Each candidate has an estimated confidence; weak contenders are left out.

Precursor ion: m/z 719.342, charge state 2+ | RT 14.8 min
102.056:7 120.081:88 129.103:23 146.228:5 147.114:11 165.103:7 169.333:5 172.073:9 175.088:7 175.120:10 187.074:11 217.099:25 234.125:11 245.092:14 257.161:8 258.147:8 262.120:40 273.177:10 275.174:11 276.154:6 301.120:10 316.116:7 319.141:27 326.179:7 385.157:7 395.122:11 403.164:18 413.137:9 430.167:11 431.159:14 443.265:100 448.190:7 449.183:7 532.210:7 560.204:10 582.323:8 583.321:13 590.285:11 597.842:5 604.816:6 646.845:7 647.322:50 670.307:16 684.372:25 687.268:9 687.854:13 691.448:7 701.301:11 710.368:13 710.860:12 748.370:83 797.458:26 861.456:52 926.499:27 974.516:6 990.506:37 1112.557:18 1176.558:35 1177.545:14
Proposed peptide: FNGEELTGM(+15.99)PAQK
Est. probability: 99%
Other possibilities: nothing close
Chemical formula: C61H96N16O22S; Calculated mass: 1436.6606 Da; Share of listed intensity explained: 70%; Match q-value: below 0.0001; Taxon: Acididesulfobacillus acetoxydans; Order not shown by the fragments: F1-N2, G8-M9, P10-A11
Peak annotations: y1+ = 147.114 | y2+ = 275.174 | y4+ = 443.265 | y6+ = 647.322 | y7+ = 748.370 | y8+ = 861.456 | y9+ = 990.506 | y11+ = 1176.558 | b2+ = 262.120 | b3+ = 319.141 | b4+ = 448.190 | y1-H2O+ = 129.103 | y2-H2O+ = 257.161 | y2-NH3+ = 258.147 | y6-CH4SO+ = 583.321 | y7-CH4SO+ = 684.372 | y8-CH4SO+ = 797.458 | y9-CH4SO+ = 926.499 | b2-NH3+ = 245.092 | b4-NH3+ = 431.159 | b5-NH3+ = 560.204 | a2+ = 234.125 | int NG = 172.073 | int GE = 187.074 | int GEE = 316.116 | imm E = 102.056 | imm F = 120.081

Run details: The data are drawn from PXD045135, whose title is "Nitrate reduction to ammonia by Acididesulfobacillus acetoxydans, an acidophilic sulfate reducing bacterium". Organism(s): Acididesulfobacillus acetoxydans. The peptides result from digestion with trypsin. Instrument = Orbitrap Exploris 480; fragmentation = HCD.